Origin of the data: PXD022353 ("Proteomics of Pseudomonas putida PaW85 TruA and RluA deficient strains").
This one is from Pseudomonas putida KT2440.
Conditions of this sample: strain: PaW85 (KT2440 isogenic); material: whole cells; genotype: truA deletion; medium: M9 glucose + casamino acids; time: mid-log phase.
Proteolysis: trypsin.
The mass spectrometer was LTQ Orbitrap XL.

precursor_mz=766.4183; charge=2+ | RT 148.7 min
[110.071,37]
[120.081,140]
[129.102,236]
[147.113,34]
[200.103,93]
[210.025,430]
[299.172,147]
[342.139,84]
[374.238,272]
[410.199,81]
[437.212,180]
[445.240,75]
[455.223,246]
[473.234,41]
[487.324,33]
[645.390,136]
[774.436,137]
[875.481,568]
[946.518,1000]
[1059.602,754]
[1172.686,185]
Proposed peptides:
#1 AGGSSLLATESAINLK (prob. 75%)
#2 AGGSSLLATESALNLK (prob. 25%)
Mass alone cannot separate the I and L versions.
Measured neutral mass: 1530.822 Da
Identified fragments (best match): y1-H2O at 129.102, y1 at 147.113, internal-AIN at 299.172, b5-H2O at 342.139, y3 at 374.238, a6 at 445.240, b6-H2O at 455.223, b6 at 473.234, y4 at 487.324, y6 at 645.390, y7 at 774.436, y8 at 875.481, y9 at 946.518, y10 at 1059.602, y11 at 1172.686